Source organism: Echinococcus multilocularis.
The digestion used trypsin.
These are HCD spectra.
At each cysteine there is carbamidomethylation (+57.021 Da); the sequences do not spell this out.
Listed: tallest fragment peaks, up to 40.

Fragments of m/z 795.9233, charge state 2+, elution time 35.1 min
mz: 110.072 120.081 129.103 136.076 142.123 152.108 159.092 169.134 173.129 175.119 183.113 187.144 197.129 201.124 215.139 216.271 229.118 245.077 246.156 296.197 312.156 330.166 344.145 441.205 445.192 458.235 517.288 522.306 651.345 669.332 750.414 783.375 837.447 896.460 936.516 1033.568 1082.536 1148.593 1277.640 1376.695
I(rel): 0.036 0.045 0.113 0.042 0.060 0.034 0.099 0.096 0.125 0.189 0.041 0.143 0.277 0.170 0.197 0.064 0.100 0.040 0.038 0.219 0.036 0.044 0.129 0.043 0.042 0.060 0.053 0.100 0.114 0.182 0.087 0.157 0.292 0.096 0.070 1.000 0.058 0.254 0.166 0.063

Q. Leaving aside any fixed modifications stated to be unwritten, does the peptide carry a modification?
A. No, none to report.

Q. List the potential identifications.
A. LTVEDPVSVEYIAR (confidence 99%)

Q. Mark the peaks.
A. imm. Y at 136.076 | internal TV-28 at 173.129 | y1 at 175.119 | internal TV-18 at 183.113 | a2 at 187.144 | b2-18 at 197.129 | internal TV at 201.124 | b2 at 215.139 | internal VE at 229.118 | internal ED at 245.077 | y2 at 246.156 | b3-18 at 296.197 | internal DPV at 312.156 | internal TVE at 330.166 | internal VED at 344.145 | internal TVED at 445.192 | y9(2+) at 517.288 | y4 at 522.306 | y5 at 651.345 | y6 at 750.414 | y7 at 837.447 | y8 at 936.516 | y9 at 1033.568 | y10 at 1148.593 | y11 at 1277.640 | y12 at 1376.695
Probable co-eluting peptide: KVCDKLQSGITAWLNPNPADR, 3+, precursor 795.08. Ions: y4 at 458.235 | y6 at 669.332 | y7 at 783.375 | y8 at 896.460 | y9 at 1082.536